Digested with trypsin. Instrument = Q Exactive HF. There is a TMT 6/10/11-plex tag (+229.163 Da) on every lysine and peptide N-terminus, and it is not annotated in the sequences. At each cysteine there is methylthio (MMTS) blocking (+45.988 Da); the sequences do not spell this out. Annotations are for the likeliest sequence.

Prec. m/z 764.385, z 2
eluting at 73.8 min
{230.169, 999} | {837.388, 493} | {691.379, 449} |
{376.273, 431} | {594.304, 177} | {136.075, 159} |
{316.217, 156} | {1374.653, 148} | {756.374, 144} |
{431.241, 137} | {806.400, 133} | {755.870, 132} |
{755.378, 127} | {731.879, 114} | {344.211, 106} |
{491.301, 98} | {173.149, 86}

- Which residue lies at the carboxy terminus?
  Residue: lysine (K).

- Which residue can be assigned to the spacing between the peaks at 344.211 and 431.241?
  The interval measures 87.030 and matches serine (S), residue mass 87.032.

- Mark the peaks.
  376.273 y1+, 491.301 y2+, 691.379 y4+, 806.400 y5+, 344.211 b1+, 431.241 b2+, 594.304 b3+, 837.388 b5+, 316.217 a1+, 755.378 precursor-H2O++, 755.870 precursor-NH3++, 136.075 immonium Y, 230.169 whole tag, 756.374 precursor-NH3++ isotope

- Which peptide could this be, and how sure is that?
  NSYQDAEDK, near certain

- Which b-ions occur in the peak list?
  b1, b2, b3 and b5.

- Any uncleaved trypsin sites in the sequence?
  No.

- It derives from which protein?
  Non-muscle caldesmon (Cald1, Q62736, Rattus norvegicus), residues 169 to 177 (other genes whose proteins hold it: 1).

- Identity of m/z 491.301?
  m/z 491.301, ion y2+, the last 2 residues (DK), charge 1+.